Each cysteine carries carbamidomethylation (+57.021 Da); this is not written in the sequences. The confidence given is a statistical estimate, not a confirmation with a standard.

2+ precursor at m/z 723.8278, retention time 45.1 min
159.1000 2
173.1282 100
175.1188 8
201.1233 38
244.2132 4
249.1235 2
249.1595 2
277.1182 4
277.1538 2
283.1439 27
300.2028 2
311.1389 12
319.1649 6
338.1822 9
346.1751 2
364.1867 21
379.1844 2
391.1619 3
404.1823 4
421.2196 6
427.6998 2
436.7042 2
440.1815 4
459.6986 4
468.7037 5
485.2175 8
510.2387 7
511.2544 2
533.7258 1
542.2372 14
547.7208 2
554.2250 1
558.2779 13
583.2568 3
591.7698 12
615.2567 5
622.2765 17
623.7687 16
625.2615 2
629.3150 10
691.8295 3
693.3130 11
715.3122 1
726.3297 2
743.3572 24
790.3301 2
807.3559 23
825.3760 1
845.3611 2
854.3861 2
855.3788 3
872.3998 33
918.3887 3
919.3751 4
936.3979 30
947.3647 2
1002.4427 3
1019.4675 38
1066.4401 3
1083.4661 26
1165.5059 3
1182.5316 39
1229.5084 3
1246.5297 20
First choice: SIYFENAHM[Oxidation]YR
Match confidence: 99%
PTMs: oxidation on M9 | Calculated mass: 1445.6398 Da | Mass error: +0.9 ppm | Explained intensity: 94% | Backbone bonds with an ion: 9 of 10 | Precursor neutral mass: 1445.641 Da | Order not fixed by the main ion series: S1-I2
Labelled peaks: y1 175.1188; y2 338.1822; y3 485.2175; y4 622.2765; y5 693.3130; y6 807.3559; y6²⁺ 404.1823; y7 936.3979; y7²⁺ 468.7037; y8 1083.4661; y8²⁺ 542.2372; y9 1246.5297; y9²⁺ 623.7687; b2 201.1233; b3 364.1867; b4 511.2544; b7 825.3760; y3-CH4SO 421.2196; y4-CH4SO 558.2779; y5-CH4SO 629.3150; y6-CH4SO 743.3572; y6-NH3 790.3301; y7-CH4SO 872.3998; y7-H2O 918.3887; y7-NH3 919.3751; y7-CH4SO²⁺ 436.7042; y7-H2O²⁺ 459.6986; y8-CH4SO 1019.4675; y8-NH3 1066.4401; y8-CH4SO²⁺ 510.2387; y8-NH3²⁺ 533.7258; y9-CH4SO 1182.5316; y9-NH3 1229.5084; y9-CH4SO²⁺ 591.7698; y9-NH3²⁺ 615.2567; b3-H2O 346.1751; a2 173.1282; parent-CH4SO²⁺ 691.8295; parent-NH3²⁺ 715.3122; FE-CO internal 249.1235; IY-CO internal 249.1595; FE internal 277.1182; IY internal 277.1538; YF-CO internal 283.1439; YF internal 311.1389; FEN internal 391.1619; YFE internal 440.1815; YFEN internal 554.2250

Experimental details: Species: Entamoeba histolytica HM-1:IMSS. Sample details: strain: HM-1:IMSS; material: trophozoites; genotype: HA-EhRacM overexpression; treatment: DSP crosslinking; medium: BIS medium; extract: anti-HA co-immunoprecipitation eluate. The proteins had been digested by trypsin. MS used: Orbitrap Fusion Lumos.